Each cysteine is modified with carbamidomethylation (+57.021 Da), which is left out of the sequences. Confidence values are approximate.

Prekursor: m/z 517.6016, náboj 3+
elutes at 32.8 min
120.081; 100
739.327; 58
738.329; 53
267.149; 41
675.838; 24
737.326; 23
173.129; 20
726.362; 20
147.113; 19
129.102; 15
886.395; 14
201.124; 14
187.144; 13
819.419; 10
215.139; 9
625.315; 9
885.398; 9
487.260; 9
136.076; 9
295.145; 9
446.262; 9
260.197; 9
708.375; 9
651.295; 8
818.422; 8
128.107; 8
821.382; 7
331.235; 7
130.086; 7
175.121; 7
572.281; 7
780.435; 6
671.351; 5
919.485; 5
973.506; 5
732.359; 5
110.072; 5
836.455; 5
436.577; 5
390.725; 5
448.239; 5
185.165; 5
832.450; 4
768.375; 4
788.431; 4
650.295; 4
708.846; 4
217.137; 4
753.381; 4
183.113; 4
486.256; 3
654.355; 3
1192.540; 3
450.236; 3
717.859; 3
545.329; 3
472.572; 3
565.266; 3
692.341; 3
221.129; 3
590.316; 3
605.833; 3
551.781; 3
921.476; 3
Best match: VTTFEHQYVN[Deamidated]AIK, probability 99%
Chemical formula: C71H107N17O22; Theoretical neutral mass: 1549.7777 Da; Bonds covered: 11 of 12; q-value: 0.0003; Protein: Guanine nucleotide-binding protein subunit alpha-11 (Gna11, P21278); Location: 121-133; Organism: Mus musculus; Order taken from the database: Q7-Y8
Fragment matches:
| m/z | ion |
|---|---|
| 120.081 | immonium F |
| 675.838 | y11++ |
| 173.129 | a2 |
| 726.362 | y12++ |
| 147.113 | y1 |
| 129.102 | y1-H2O |
| 201.124 | b2 |
| 819.419 | y7-NH3 |
| 625.315 | y10++ |
| 487.260 | y8++ |
| 136.076 | immonium Y |
| 446.262 | y4 |
| 260.197 | y2 |
| 331.235 | y3 |
| 130.086 | y1-NH3 |
| 973.506 | y8 |
| 110.072 | immonium H |
| 836.455 | y7 |
| 183.113 | b2-H2O |
| 545.329 | y5 |
| 551.781 | y9++ |

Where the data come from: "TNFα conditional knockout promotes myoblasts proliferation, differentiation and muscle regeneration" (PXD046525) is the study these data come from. The sample was prepared from Mus musculus. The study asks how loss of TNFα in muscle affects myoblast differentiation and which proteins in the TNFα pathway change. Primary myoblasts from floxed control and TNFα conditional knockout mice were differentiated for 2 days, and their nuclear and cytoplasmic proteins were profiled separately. Recorded for this sample: material: primary myoblasts; genotype: floxed control (Tnf flox); time: 2 days differentiation; extract: cytoplasmic protein fraction. Protein digestion was performed with trypsin. The instrument in this experiment was Orbitrap Exploris 480; ions were fragmented by HCD.